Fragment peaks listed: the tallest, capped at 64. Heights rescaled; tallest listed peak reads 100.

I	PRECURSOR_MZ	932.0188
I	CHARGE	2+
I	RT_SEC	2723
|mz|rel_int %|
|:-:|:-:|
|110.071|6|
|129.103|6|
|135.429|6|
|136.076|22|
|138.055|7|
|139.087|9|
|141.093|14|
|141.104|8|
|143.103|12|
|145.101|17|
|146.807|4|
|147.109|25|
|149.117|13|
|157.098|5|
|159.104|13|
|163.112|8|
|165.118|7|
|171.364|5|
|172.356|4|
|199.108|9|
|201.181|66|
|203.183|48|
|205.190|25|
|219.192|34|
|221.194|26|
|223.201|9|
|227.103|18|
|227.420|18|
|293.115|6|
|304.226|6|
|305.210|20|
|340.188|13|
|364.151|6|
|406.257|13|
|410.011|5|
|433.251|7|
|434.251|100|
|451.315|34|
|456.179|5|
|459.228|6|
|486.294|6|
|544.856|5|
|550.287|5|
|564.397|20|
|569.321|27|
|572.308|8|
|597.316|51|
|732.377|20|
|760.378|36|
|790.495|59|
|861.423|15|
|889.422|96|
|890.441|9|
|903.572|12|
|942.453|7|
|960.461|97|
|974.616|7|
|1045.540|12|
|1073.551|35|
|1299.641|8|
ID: [+304.2054]-EYYEALPELK[+304.2054] (99%)
Modifications: an iTRAQ 8-plex tag on the N-terminus and an iTRAQ 8-plex tag on K10; Formula: C73[13C]14H135N17[15N]2O25; Theoretical neutral mass: 1862.0287 Da; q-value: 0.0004; Measured neutral mass: 1862.023 Da; Stretches of unproven order: P7-E8
Peak labels:
imm Y	136.076
internal-PE-CO	199.108
internal-PE	227.103
internal-YE	293.115
cleaved tag	305.210
internal-LPE	340.188
internal-YEA	364.151
a1	406.257
b1	434.251
y1	451.315
y2	564.397
a2	569.321
b2	597.316
a3	732.377
b3	760.378
y4	790.495
a4	861.423
b4	889.422
y5	903.572
b5-H2O	942.453
b5	960.461
y6	974.616
a6	1045.540
b6	1073.551
b8	1299.641

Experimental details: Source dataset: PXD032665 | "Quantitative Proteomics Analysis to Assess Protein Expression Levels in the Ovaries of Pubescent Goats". The sample originates from Capra hircus. Sample details: strain: Anhui white goat; material: ovary; itraq mix: prepubertal and pubertal ovaries. Digest: trypsin. Instrument = Q Exactive HF.